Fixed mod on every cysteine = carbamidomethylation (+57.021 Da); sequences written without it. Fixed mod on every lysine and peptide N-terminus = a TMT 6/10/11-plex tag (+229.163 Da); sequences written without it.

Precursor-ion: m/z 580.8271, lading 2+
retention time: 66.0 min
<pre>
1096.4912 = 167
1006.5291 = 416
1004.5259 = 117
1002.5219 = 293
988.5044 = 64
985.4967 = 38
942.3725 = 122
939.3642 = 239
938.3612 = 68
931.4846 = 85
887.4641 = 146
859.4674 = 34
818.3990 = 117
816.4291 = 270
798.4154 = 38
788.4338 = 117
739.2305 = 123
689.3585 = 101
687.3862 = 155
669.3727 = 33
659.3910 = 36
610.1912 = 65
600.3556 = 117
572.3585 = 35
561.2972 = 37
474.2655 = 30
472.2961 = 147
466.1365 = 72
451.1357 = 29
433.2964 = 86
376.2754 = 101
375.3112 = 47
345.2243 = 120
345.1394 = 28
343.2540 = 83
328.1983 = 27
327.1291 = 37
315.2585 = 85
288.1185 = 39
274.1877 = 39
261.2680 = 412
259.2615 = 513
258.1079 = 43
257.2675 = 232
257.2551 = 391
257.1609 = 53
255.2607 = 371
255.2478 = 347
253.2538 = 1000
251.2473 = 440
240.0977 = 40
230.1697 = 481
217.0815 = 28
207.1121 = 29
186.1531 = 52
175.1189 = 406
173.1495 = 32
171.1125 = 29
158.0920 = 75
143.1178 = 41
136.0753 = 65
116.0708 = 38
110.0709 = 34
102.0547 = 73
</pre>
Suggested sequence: LEQSEAVR (high, 99%)
PTMs: only the fixed ones | Calculated mass: 1159.6400 Da | Error: -0.3 ppm | Share of listed intensity explained: 32% | Cleavages seen: 7 of 7 | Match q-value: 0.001 | Source protein: Clathrin heavy chain (MGAL_10B026917, A0A8B6GYC9) | Measured neutral mass: 1159.640 Da | Residues the ladder does not order: none
Annotation:
ion	m/z
imm. E	102.05
y1-NH3	158.09
y1	175.12
intact tag	230.17
y2-NH3	257.16
y2	274.19
internal-SEA	288.12
a1	315.26
internal-EQS-H2O	327.13
y3-NH3	328.20
b1	343.25
internal-EQS	345.14
y3	345.22
b2	472.30
y4	474.27
y5	561.30
a3	572.36
b3	600.36
a4	659.39
b4-H2O	669.37
b4	687.39
y6	689.36
a5	788.43
b5-H2O	798.42
b5	816.43
y7	818.40
a6	859.47
b6	887.46

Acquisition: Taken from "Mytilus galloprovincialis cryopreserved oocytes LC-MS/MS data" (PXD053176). The material is from Mytilus galloprovincialis. Conditions of this sample: material: oocytes; multiplexed conditions: seawater control, DMSO 1.5 M, ethylene glycol 1.5 M, each cryoprotectant with flash freezing or monitored slow freezing; fraction: 1. The proteins had been digested by trypsin. Spectrometer: LTQ Orbitrap Elite.